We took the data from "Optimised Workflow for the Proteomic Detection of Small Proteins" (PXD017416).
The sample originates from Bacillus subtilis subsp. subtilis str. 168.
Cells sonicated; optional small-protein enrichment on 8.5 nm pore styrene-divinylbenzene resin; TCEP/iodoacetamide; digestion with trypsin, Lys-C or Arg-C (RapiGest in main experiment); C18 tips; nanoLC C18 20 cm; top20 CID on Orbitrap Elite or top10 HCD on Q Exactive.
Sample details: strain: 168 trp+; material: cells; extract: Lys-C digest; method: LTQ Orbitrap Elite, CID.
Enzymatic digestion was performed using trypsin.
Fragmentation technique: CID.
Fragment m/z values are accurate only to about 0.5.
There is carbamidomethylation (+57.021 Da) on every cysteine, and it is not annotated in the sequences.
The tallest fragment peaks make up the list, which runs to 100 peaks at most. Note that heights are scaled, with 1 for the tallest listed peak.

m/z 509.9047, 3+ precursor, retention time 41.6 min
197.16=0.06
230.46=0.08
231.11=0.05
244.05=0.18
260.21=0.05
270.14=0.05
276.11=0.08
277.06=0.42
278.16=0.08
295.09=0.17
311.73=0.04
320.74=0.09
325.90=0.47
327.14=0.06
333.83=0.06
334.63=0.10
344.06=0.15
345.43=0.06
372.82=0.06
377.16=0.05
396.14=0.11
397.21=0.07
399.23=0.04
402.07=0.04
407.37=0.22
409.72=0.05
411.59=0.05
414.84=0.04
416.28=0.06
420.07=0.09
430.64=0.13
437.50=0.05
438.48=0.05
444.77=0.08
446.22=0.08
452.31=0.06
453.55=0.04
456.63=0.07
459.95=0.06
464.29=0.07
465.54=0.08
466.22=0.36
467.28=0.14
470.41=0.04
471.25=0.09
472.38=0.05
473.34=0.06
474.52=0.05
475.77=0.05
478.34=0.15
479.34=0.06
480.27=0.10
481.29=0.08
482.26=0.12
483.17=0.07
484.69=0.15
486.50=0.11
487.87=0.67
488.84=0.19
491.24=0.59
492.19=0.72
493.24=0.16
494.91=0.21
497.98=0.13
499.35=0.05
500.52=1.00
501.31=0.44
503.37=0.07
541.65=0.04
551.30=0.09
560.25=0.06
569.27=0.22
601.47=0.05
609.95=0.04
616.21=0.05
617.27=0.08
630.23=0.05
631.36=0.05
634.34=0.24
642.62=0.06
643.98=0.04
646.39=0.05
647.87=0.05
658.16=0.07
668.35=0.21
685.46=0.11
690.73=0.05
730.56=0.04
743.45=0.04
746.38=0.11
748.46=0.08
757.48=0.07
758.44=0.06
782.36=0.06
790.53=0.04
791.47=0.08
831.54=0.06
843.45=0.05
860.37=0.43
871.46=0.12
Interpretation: HLGCTVNWNSDPK [high]
Calculated mass: 1526.6936 Da; Mass error: -0.9 ppm; Explained intensity: 19%; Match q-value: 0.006; Protein: Menaquinol:cytochrome c reductase iron-sulfur subunit (qcrA, P46911); Residues: 102-114; Species: Bacillus subtilis; Precursor neutral mass: 1526.692 Da; Residues the ladder does not order: H1-T5, S10-D11, P12-K13
Ions assigned: b6-H2O^2+ at 325.90, y7 at 860.37, b5 at 569.27, b6 at 668.35, y2 at 244.05, b8^2+ at 484.69, y7^2+ at 430.64, y6 at 746.38, b6^2+ at 334.63, y8^2+ at 480.27, b5-H2O at 551.30, y4 at 446.22, b7 at 782.36, y5 at 560.25